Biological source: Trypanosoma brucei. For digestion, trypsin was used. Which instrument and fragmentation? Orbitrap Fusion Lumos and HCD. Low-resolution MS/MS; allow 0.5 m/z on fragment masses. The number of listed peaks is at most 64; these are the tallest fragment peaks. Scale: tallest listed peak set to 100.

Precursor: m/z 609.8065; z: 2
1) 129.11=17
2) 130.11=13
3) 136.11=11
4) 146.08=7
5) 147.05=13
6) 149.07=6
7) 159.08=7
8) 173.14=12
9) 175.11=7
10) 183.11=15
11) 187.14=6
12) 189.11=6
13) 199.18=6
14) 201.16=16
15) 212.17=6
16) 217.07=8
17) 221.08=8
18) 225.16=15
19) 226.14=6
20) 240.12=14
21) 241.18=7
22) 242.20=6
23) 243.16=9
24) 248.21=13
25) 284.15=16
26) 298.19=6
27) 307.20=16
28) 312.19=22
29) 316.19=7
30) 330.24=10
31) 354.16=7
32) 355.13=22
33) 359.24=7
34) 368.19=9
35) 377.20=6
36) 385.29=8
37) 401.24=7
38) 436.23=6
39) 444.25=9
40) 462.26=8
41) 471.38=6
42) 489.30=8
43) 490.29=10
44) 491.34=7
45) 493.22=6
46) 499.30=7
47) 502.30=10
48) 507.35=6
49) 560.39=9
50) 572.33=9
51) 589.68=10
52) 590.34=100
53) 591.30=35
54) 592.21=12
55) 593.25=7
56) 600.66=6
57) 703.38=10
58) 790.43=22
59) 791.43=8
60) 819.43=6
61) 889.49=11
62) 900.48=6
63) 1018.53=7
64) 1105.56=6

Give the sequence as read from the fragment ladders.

A neutral mass of 1217.598 Da follows from the precursor at m/z 609.8065 with charge 2+.

y ions read from the C-terminal end; the starting point is water plus a proton (19.018):
y1 147.05: +128.03 = K/Q
y2 307.20: +160.15 = C(+57.02)
y3 436.23: +129.03 = E
y4 493.22: +56.99 = G
y5 590.34: +97.12 = P
y6 703.38: +113.04 = L/I
y7 790.43: +87.05 = S
y8 889.49: +99.06 = V
y9 1018.53: +129.04 = E
y10 1105.56: +87.03 = S
From the last y ion to the whole peptide (MH+): 113.05 = L/I

Starting from a proton (1.007), the b series reads from the N-terminus:
b2 201.16: +200.15 = possibly A + E, or L/I + S, or T + V (order not shown)
b3 330.24: +129.08 = E

For the matched peptide, LSEVSIPGEC[Carbamidomethyl]K, the calculated mass is 1217.596 Da. Note that the steps do not separate L from I or K from Q.

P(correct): 99%
Fragment annotation:
y1+ 147.05
y2+ 307.20
y3+ 436.23
y4+ 493.22
y5+ 590.34
y6+ 703.38
y7+ 790.43
y8+ 889.49
y9+ 1018.53
y10+ 1105.56
b2+ 201.16
b3+ 330.24
y1-H2O+ 129.11
y5-H2O+ 572.33
b2-H2O+ 183.11
b3-H2O+ 312.19
b5-NH3+ 499.30
a2+ 173.14
a4+ 401.24
y5+ 13C 591.30
y7+ 13C 791.43